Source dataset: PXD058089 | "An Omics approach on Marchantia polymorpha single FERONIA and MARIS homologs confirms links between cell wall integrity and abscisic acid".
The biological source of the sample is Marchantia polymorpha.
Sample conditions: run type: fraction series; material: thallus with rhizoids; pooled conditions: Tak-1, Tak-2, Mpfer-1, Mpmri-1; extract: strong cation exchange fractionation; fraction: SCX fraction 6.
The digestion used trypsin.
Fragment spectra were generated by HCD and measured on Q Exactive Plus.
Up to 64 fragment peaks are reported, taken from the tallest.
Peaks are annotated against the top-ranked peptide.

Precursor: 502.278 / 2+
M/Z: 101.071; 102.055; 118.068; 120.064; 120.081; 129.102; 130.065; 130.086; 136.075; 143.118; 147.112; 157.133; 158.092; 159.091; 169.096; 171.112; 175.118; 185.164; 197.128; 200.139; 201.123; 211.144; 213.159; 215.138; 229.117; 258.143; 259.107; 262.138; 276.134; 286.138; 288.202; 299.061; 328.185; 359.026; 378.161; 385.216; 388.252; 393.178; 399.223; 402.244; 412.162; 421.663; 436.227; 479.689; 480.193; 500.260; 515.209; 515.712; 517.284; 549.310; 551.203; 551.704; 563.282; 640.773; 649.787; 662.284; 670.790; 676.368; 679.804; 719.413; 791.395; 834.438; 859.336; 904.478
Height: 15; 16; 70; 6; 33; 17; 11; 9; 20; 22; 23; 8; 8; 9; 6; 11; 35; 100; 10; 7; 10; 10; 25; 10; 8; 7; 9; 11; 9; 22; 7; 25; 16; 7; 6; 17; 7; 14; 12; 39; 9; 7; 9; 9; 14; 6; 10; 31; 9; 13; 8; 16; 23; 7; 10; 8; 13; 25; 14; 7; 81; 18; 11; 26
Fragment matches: y1-H2O = 129.10; y1-NH3 = 130.09; y1 = 147.11; a2 = 185.16; b2 = 213.16; y2 = 262.14; int DLG = 286.14; b3 = 328.19; y3 = 393.18; int LDLG = 399.22; y5 = 563.28; y6 = 676.37; y7 = 791.40; y8 = 904.48
Proposed peptides:
* VLDLGLMDK (very strong, 99%)
Cleavages seen: 7 of 8 | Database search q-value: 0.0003 | Observed mass: 1002.541 Da | Residues the ladder does not order: G5-L6